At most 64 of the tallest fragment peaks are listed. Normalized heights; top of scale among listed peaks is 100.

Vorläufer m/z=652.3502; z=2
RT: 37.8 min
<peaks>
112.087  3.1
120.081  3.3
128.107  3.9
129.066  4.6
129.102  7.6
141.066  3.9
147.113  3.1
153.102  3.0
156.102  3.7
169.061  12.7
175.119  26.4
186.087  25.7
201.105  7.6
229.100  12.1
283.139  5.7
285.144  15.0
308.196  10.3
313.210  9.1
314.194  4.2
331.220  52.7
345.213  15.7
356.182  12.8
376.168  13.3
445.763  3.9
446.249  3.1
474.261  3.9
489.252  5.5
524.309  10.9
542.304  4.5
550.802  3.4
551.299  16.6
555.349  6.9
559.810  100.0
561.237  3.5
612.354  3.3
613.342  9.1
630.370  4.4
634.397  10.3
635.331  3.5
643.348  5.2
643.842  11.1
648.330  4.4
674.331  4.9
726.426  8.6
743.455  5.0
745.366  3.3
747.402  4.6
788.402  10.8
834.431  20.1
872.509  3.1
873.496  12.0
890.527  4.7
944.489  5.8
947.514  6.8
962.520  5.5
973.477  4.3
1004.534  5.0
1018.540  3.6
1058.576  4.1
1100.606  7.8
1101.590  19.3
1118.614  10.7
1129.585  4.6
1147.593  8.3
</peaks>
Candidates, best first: {"GQPMFLALDRR": 0.99}
Mass error: -0.6 ppm | Cleavages seen: 9 of 10 | Observed mass: 1302.686 Da
Assignments:
<peaks>
112.087  3.1 (imm(R-NH3))
120.081  3.3 (imm(F))
128.107  3.9 (?)
129.066  4.6 (?)
129.102  7.6 (?)
141.066  3.9 (?)
147.113  3.1 (?)
153.102  3.0 (?)
156.102  3.7 (?)
169.061  12.7 (b2-NH3)
175.119  26.4 (y1)
186.087  25.7 (b2)
201.105  7.6 (int PM-CO)
229.100  12.1 (int PM)
283.139  5.7 (b3)
285.144  15.0 (?)
308.196  10.3 (?)
313.210  9.1 (y2-H2O)
314.194  4.2 (y2-NH3)
331.220  52.7 (y2)
345.213  15.7 (?)
356.182  12.8 (?)
376.168  13.3 (int PMF)
445.763  3.9 (y7(2+))
446.249  3.1 (y3)
474.261  3.9 (?)
489.252  5.5 (int PMFL)
524.309  10.9 (?)
542.304  4.5 (y4-NH3)
550.802  3.4 (y9-H2O(2+))
551.299  16.6 (y9-NH3(2+))
555.349  6.9 (?)
559.810  100.0 (y9(2+))
561.237  3.5 (?)
612.354  3.3 (y5-H2O)
613.342  9.1 (y5-NH3)
630.370  4.4 (y5)
634.397  10.3 (?)
635.331  3.5 (?)
643.348  5.2 (precursor-H2O(2+))
643.842  11.1 (precursor-NH3(2+))
648.330  4.4 (?)
674.331  4.9 (b6)
726.426  8.6 (y6-NH3)
743.455  5.0 (y6)
745.366  3.3 (b7)
747.402  4.6 (?)
788.402  10.8 (?)
834.431  20.1 (?)
872.509  3.1 (y7-H2O)
873.496  12.0 (y7-NH3)
890.527  4.7 (y7)
944.489  5.8 (?)
947.514  6.8 (?)
962.520  5.5 (?)
973.477  4.3 (b9)
1004.534  5.0 (y8-NH3)
1018.540  3.6 (?)
1058.576  4.1 (?)
1100.606  7.8 (y9-H2O)
1101.590  19.3 (y9-NH3)
1118.614  10.7 (y9)
1129.585  4.6 (b10)
1147.593  8.3 (?)
</peaks>

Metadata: Sample details: run type: standard. The technique used to fragment the peptides was HCD. The sample consists of synthetic peptides.